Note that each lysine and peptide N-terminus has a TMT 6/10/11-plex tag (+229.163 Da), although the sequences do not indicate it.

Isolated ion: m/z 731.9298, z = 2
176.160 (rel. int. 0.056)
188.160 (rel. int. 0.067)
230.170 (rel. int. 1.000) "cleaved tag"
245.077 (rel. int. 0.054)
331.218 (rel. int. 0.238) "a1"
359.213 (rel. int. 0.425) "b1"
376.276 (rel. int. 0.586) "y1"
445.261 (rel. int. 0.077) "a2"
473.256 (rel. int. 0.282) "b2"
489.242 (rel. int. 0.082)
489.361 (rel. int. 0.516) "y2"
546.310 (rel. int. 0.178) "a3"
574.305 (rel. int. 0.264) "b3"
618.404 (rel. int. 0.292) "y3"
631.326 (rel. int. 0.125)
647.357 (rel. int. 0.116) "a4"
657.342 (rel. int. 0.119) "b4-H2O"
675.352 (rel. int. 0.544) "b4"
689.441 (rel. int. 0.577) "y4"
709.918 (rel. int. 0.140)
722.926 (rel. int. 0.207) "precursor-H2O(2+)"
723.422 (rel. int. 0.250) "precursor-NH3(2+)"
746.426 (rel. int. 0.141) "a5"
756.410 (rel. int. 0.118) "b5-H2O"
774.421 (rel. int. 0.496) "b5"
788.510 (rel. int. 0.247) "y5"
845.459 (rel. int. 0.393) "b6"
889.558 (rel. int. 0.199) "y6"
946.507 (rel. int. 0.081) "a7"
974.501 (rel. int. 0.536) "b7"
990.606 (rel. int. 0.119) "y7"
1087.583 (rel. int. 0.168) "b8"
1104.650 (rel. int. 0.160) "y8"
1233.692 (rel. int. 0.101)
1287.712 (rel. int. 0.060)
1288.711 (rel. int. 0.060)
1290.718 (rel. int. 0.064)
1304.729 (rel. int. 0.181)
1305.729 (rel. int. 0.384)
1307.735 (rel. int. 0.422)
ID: ENTTVAELK
Assignment confidence: confident
Other contenders: none
Precursor error: +0.4 ppm
Bonds covered: 8 of 8
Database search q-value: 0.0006
Protein: Elongin-B (EloB, O44226)
Residues: 20-28
Organism: Drosophila melanogaster

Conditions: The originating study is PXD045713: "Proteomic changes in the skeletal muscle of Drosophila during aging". Species: Drosophila melanogaster. Experimental condition: run type: fraction series; strain: w1118; material: thorax (skeletal muscle), male; mixed conditions: age 1 week and 8 weeks; fraction: 7. Digest: trypsin. Fragmentation by HCD; spectra measured on Orbitrap Fusion.